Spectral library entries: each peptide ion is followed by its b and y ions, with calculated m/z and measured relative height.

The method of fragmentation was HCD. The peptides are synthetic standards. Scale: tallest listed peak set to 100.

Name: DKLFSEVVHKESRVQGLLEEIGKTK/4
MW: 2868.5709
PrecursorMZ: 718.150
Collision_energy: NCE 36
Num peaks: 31
147.113 54 y1
244.129 79 b2
248.160 60 y2
357.213 50 b3
376.255 10 y3
433.277 26 y4
504.282 12 b4
546.361 15 y5
651.369 26 y17+++
675.404 11 y6
684.392 11 y18+++
689.385 18 b18+++
717.415 12 y19+++
732.399 7 b19+++
760.429 12 y20+++
775.413 8 b20+++
778.415 6 b13++
779.452 22 y14++
789.439 44 y21+++
804.446 15 y7
819.425 8 b7
838.462 100 y22+++
843.973 26 y15++
876.157 60 y23+++
908.020 50 y16++
920.489 7 b16++
976.550 47 y17++
1026.084 19 y18++
1075.618 7 y19++
1162.616 6 b20++
1183.647 10 b10

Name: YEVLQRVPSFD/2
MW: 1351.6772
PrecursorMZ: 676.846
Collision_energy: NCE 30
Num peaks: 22
134.045 2 y1
281.113 24 y2
293.113 100 b2
368.145 4 y3
392.182 28 b3
395.216 4 b6++
444.751 2 b7++
465.198 47 y4
481.259 2 y8++
493.277 2 b8++
505.266 3 b4
536.793 2 b9++
564.266 6 y5
633.324 1 b5
720.367 20 y6
789.425 23 b6
848.426 37 y7
888.494 40 b7
961.510 49 y8
1060.579 44 y9
1072.579 10 b9
1189.621 7 y10

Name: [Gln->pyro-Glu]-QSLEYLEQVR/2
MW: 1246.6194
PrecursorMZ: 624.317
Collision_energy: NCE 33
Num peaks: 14
175.119 26 y1
199.071 2 b2
274.187 15 y2
312.155 28 b3
322.690 1 y5++
402.246 31 y3
404.222 2 y6++
441.198 58 b4
531.289 81 y4
604.261 11 b5
644.373 100 y5
717.345 3 b6
807.436 99 y6
936.479 19 y7

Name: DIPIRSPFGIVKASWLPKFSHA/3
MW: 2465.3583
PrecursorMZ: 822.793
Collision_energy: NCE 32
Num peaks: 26
227.114 30 y2
229.118 20 b2
231.111 6 y4++
314.146 18 y3
326.171 3 b3
461.214 16 y4
548.811 10 b10++
572.301 6 y10++
589.309 7 y5
636.348 17 y11++
682.388 6 b6
686.362 100 y6
697.911 40 b13++
741.427 17 b14++
799.446 37 y7
926.509 9 b8
983.531 30 b9
985.525 14 y8
1072.557 27 y9
1096.615 38 b10
1119.631 11 y20++
1120.633 11 b20++
1143.595 31 y10
1195.683 40 b11
1271.690 7 y11
1323.778 6 b12

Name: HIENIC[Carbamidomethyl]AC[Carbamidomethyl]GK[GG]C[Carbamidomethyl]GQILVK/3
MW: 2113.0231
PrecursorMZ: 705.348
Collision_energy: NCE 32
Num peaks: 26
147.113 70 y1
246.181 39 y2
251.150 55 b2
304.164 15 b5++
359.265 39 y3
380.193 13 b3
472.349 18 y4
494.236 54 b4
558.813 10 y9++
607.320 100 b5
638.829 18 y10++
657.429 32 y6
674.347 12 y11++
754.363 11 y12++
767.350 59 b6
817.460 84 y7
821.848 11 b13++
838.388 60 b7
878.390 20 b14++
932.447 15 y15++
998.418 28 b8
1055.440 20 b9
1059.598 19 y8
1116.619 54 y9
1276.650 18 y10
1347.687 17 y11

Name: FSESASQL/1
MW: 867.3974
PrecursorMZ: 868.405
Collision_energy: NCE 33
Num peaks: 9
235.108 100 b2
260.160 61 y2
347.193 54 y3
364.150 51 b3
451.182 52 b4
505.262 17 y5
522.219 46 b5
609.251 26 b6
737.310 19 b7

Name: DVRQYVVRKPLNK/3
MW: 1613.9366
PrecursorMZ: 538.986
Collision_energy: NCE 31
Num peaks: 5
147.113 57 y1
261.156 29 y2
572.833 14 b9++
677.901 86 b11++
734.923 100 b12++

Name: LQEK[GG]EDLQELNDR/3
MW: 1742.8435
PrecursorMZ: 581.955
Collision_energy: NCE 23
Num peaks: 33
175.119 4 y1
242.150 55 b2
259.140 2 y4++
290.146 4 y2
323.661 1 y5++
371.193 10 b3
371.690 2 b5++
387.691 15 y6++
404.189 29 y3
429.204 8 b6++
444.233 13 y7++
485.746 20 b7++
501.746 1 y8++
517.273 45 y4
549.775 26 b8++
566.267 3 y9++
613.330 4 b4
614.296 22 b9++
646.315 86 y5
670.838 4 b10++
687.336 21 y10++
742.373 5 b5
751.858 100 y11++
774.374 41 y6
785.373 2 b12++
815.887 11 y12++
857.400 26 b6
887.458 5 y7
970.484 20 b7
1002.485 5 y8
1098.543 4 b8
1131.528 4 y9
1227.585 2 b9

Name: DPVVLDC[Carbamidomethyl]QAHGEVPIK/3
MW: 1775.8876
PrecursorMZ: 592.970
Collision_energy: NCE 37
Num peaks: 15
147.113 70 y1
213.087 80 b2
260.197 10 y2
312.155 83 b3
357.250 100 y3
456.318 13 y4
569.787 11 y10++
627.301 12 y11++
642.382 34 y6
683.843 34 y12++
733.377 11 y13++
779.441 41 y7
850.478 24 y8
978.537 8 y9
1253.594 13 y11

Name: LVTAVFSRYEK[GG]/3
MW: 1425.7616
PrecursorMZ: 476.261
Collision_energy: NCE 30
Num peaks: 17
213.160 50 b2
261.156 24 y1
314.207 7 b3
385.245 3 b4
390.198 2 y2
398.701 1 y5++
472.235 12 y6++
521.769 14 y7++
553.262 4 y3
557.288 4 y8++
583.814 2 b10++
607.812 5 y9++
709.363 8 y4
796.395 52 y5
943.463 100 y6
1042.532 38 y7
1113.569 7 y8